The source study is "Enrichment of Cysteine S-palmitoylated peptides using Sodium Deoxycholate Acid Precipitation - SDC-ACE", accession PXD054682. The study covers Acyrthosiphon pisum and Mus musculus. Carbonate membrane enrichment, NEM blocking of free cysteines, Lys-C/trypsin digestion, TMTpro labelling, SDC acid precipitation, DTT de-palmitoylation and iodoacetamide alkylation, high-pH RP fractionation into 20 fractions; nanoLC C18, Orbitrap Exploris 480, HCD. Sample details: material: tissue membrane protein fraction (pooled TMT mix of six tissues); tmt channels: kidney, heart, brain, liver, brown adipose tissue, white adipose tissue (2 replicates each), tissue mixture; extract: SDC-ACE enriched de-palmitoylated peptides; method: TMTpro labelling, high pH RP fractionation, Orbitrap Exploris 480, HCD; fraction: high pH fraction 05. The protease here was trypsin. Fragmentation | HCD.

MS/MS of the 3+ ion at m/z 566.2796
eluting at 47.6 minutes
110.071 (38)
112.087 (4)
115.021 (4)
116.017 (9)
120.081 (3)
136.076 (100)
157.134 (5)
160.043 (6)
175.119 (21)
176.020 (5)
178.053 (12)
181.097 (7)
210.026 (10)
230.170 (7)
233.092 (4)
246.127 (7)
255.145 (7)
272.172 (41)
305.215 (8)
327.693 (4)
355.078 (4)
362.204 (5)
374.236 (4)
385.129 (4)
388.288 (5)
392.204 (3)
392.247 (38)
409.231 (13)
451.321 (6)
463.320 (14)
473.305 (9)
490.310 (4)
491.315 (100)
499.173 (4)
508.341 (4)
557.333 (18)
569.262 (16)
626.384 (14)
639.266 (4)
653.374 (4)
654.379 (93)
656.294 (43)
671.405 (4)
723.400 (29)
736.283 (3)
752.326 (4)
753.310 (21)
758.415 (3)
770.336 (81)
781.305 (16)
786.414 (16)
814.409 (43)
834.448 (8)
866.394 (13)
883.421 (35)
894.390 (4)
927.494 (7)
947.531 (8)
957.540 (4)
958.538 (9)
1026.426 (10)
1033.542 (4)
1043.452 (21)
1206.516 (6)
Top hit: [TMTpro]-SVYC[Carbamidomethyl]LNSC[Carbamidomethyl]HPR, 0.99
Modifications: a TMTpro tag on the N-terminus, carbamidomethylation on C4 and carbamidomethylation on C8 | Calculated monoisotopic mass: 1695.8146 Da | Mass error: +1.4 ppm | Explained intensity: 79% | Protein's organism: Mus musculus | Precursor neutral mass: 1695.817 Da
Fragment assignments: 175.12 [y1]; 272.17 [y2]; 409.23 [y3]; 569.26 [y4]; 656.29 [y5]; 770.34 [y6]; 883.42 [y7]; 1043.45 [y8]; 1206.52 [y9]; 392.25 [b1]; 491.32 [b2]; 654.38 [b3]; 814.41 [b4]; 927.49 [b5]; 255.15 [y2-NH3]; 392.20 [y3-NH3]; 639.27 [y5-NH3]; 752.33 [y6-H2O]; 753.31 [y6-NH3]; 866.39 [y7-NH3]; 1026.43 [y8-NH3]; 473.31 [b2-H2O]; 463.32 [a2]; 626.38 [a3]; 786.41 [a4]; 385.13 [internal SC[Carbamidomethyl]H]; 499.17 [internal NSC[Carbamidomethyl]H]; 110.07 [imm H]; 112.09 [imm R-NH3]; 136.08 [imm Y]; 305.22 [cleaved tag]